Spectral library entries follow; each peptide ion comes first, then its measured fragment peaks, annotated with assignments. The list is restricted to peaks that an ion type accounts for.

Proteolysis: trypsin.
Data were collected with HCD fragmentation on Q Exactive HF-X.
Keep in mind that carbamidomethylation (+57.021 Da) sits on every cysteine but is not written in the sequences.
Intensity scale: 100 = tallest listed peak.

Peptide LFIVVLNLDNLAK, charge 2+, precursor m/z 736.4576
120.083 26.95 imm(F)
129.104 8.60 y1-H2O+
147.115 15.50 y1+
185.168 16.21 int. IV-CO
200.143 13.01 y2-H2O+
213.164 18.52 int. IV
228.138 17.24 int. LN
233.168 60.89 a2+
261.163 100.00 b2+
312.232 8.06 int. IVV
341.223 13.98 int. LNL
360.233 13.01 int. FIV
374.249 42.75 b3+
459.303 10.71 int. FIVV
473.321 22.09 b4+
560.309 8.45 y5+
673.395 9.53 y6+
787.446 33.20 y7+
900.527 49.34 y8+
999.594 50.83 y9+
1098.671 40.99 y10+
1211.744 13.46 y11+
Confidence: 99%

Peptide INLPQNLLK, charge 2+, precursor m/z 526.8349
129.104 4.03 y1-H2O+
130.088 3.18 y1-NH3+
147.115 6.01 y1+
200.142 100.00 a2+
211.111 6.20 b2-NH3+
226.122 3.97 int. PQ
228.138 51.86 b2+
340.165 3.65 int. PQN
341.224 2.84 b3+
356.727 4.40 y6++
453.252 6.60 int. NLPQ
487.331 2.89 y4+
566.339 3.88 b5+
615.394 2.48 y5+
712.445 31.62 y6+
825.530 9.01 y7+
939.578 5.57 y8+
Confidence: 99%

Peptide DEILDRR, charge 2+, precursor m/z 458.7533
112.089 11.13 imm(R-NH3)
175.122 54.34 y1+
217.085 33.30 a2+
245.080 71.27 b2+
280.173 8.28 y4++
313.214 10.09 y2-H2O+
314.197 10.48 y2-NH3+
330.172 7.04 a3+
331.225 59.00 y2+
336.716 49.23 y5++
342.206 9.87 int. ILD
358.165 29.64 b3+
392.233 13.80 y6-H2O++
401.238 100.00 y6++
429.227 18.53 y3-NH3+
446.254 5.79 y3+
449.746 6.91 precursor-H2O++
450.240 24.76 precursor-NH3++
471.250 6.93 b4+
541.323 6.83 y4-H2O+
542.312 33.13 y4-NH3+
559.340 8.72 y4+
586.278 9.29 b5+
655.400 21.31 y5-NH3+
742.384 7.88 b6+
Confidence: 99%